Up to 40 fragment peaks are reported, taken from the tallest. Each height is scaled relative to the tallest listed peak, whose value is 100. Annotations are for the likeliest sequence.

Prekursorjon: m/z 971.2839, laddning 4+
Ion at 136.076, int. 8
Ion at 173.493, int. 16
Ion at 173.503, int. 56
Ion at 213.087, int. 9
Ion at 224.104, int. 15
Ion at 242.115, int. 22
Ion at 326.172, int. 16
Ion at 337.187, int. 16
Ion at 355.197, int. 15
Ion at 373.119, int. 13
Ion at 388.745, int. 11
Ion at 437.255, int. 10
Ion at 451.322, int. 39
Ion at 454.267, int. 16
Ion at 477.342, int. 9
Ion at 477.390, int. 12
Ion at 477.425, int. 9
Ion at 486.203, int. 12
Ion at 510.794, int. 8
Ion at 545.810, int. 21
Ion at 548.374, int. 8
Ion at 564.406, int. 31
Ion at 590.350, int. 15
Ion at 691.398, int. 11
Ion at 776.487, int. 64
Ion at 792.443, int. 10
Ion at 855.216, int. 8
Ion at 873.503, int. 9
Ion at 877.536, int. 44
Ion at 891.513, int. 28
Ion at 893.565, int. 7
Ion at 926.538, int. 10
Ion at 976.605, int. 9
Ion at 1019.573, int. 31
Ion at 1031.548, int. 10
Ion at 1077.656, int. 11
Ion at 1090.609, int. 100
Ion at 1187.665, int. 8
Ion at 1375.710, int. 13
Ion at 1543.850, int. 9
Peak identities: [(451.322, "y1 +K(tmtpro)"), (564.406, "y2 +L"), (776.487, "y4 +PD"), (388.745, "y4++"), (877.536, "y5 +T"), (976.605, "y6 +V"), (1077.656, "y7 +T"), (691.398, "b4"), (792.443, "b5 +T"), (891.513, "b6 +V"), (1019.573, "b7 +Q"), (1090.609, "b8 +A"), (1187.665, "b9 +P"), (873.503, "b6-H2O"), (213.087, "internal PD"), (224.104, "internal PGS-H2O"), (242.115, "internal PGS"), (326.172, "internal PDI"), (355.197, "internal PGSL"), (373.119, "internal C(cam)PD"), (454.267, "internal PGSLV"), (486.203, "internal C(cam)PDI"), (136.076, "Y immonium")]
Top hit: (tmtpro)-VGTETVQAPGSLVISAYAVC(cam)PDITATVTPDLK(tmtpro) [0.90]
Molecular formula: C160[13C]14H287N37[15N]4O55S; Explained intensity: 69%; Bond coverage: 12 of 31; Protein match: Phosphoribosylformylglycinamidine synthase (Pfas, Q5SUR0)

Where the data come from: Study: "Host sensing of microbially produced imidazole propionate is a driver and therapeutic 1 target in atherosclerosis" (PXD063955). The material is from Mus musculus. The digest was prepared with trypsin. Instrument = Orbitrap Fusion; fragmentation = HCD.